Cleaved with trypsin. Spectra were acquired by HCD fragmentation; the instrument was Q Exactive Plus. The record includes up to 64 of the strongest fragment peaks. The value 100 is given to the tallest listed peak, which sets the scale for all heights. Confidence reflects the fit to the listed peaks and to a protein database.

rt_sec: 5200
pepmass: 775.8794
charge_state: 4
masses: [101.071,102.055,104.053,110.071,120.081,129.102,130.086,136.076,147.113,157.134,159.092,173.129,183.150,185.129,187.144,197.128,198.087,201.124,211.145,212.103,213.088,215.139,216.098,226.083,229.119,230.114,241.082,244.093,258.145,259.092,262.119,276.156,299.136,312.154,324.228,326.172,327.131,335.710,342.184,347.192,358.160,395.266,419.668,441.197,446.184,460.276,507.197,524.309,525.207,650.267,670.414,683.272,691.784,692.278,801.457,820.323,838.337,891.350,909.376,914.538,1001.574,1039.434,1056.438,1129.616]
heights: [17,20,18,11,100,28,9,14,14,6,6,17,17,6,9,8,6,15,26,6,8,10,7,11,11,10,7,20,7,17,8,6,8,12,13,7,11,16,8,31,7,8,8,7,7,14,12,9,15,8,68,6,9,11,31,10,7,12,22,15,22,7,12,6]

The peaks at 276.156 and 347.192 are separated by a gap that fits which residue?
gap=71.036; residue=alanine (A); residue mass=71.037

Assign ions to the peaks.
  147.113 y1 +K
  276.156 y2 +E
  347.192 y3 +A
  460.276 y4 +I
  670.414 y6 +PL
  335.710 y6^2+
  801.457 y7 +M
  914.538 y8 +L
  1001.574 y9 +S
  1129.616 y10 +Q
  244.093 b2 +EN
  525.207 b5 +GHS
  838.337 b8 +PSE
  419.668 b8^2+
  909.376 b9 +A
  1056.438 b10 +F
  650.267 b12^2+ +NE
  129.102 y1-H2O
  130.086 y1-NH3
  258.145 y2-H2O
  226.083 b2-H2O
  507.197 b5-H2O
  820.323 b8-H2O
  891.350 b9-H2O
  446.184 b9-H2O^2+
  691.784 b13-H2O^2+
  692.278 b13-NH3^2+
  102.055 a1
  216.098 a2
  157.134 int. IA-CO
  173.129 int. TV-CO
  183.150 int. PL-CO
  185.129 int. IA
  187.144 int. LT-CO
  197.128 int. LT-H2O
  201.124 int. TV
  211.145 int. PL
  212.103 int. TQ-H2O
  215.139 int. LT
  229.119 int. VE
  230.114 int. TQ
  241.082 int. EE-H2O
  259.092 int. EE
  262.119 int. FN
  324.228 int. PLI
  342.184 int. LMP
  358.160 int. VEE
  395.266 int. PLIA
  524.309 int. PLIAE
  101.071 Imm-Q
  104.053 Imm-M
  110.071 Imm-H
  120.081 Imm-F

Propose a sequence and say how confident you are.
{"ENGHSPSEAFNETVEELTQSLMPLIAEK": "very high, 99%"}

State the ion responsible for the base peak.
The peak at m/z 120.081 is Imm-F: the immonium ion of phenylalanine.

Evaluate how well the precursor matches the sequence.
Theoretical m/z 775.8749; mass error +5.7 ppm.

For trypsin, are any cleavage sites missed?
There are none.